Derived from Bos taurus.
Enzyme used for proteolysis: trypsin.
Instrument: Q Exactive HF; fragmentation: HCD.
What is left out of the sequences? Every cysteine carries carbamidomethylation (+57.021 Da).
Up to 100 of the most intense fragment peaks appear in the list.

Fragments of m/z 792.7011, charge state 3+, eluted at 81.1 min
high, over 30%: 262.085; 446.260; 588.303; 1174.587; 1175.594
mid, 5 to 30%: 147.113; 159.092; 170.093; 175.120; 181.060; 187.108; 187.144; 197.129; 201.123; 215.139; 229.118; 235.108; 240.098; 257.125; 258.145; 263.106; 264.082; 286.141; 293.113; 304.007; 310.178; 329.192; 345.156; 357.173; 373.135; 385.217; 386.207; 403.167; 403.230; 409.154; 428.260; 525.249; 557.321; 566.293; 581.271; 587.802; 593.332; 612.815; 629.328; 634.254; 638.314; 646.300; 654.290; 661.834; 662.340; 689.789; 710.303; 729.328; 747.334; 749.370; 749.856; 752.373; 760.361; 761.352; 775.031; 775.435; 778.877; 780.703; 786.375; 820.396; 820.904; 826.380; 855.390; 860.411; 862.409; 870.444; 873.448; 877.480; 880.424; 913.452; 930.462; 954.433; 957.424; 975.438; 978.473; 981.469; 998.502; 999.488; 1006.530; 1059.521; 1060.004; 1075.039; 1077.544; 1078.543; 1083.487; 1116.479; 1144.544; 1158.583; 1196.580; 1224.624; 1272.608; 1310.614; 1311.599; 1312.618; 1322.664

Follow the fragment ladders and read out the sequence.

The 3+ precursor at m/z 792.7011 corresponds to a neutral mass of 2375.081 Da.

The y-ion series, read from the C-terminus, with a start of 19.018 (water plus a proton):
y1 147.113: +128.095 = K
y3 403.230: +256.117 = tentatively Q + Q
y4 566.293: +163.063 = Y
y5 752.373: +186.080 = W
y6 880.424: +128.051 = Q
y7 981.469: +101.045 = T
y8 1144.544: +163.075 = Y
y9 1272.608: +128.064 = Q
From: last y ion; to: whole peptide (MH+); difference: 1103.48 = a gap (residues unknown)

b series | from N-terminus | start H+ (1.007):
b2 215.139: +214.132 = a gap, perhaps L/I + T
b? 634.254: +419.115 = a gap (residues unknown)
b? 747.334: +113.080 = L/I
b? 860.411: +113.077 = L/I
b? 975.438: +115.027 = D

Across the two ladders, b 975.438 to the complement of y 1272.608: 129.05 = E

Result: <gap 214.132><gap 419.115>LLDEQYTQWY<gap 256.117>K, incomplete where a mass is shown. Read L as L or I.

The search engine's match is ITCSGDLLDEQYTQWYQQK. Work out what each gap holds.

IT accounts for the 214.132 gap (calc. 214.132).
C(+57.02)SGD accounts for the 419.115 gap (calc. 419.111).
QQ accounts for the 256.117 gap (calc. 256.117).
The peptide's calculated mass is 2375.074 Da.

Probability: 0.99
Assigned peaks: 147.113 = y(1), 159.092 = immonium W, 187.144 = a(2), 197.129 = b(2)-H2O, 215.139 = b(2), 258.145 = y(2)-NH3, 385.217 = y(3)-H2O, 386.207 = y(3)-NH3, 403.230 = y(3), 566.293 = y(4), 634.254 = b(6), 729.328 = b(7)-H2O, 747.334 = b(7), 752.373 = y(5), 860.411 = b(8), 880.424 = y(6), 957.424 = b(9)-H2O, 975.438 = b(9), 981.469 = y(7), 1144.544 = y(8), 1272.608 = y(9)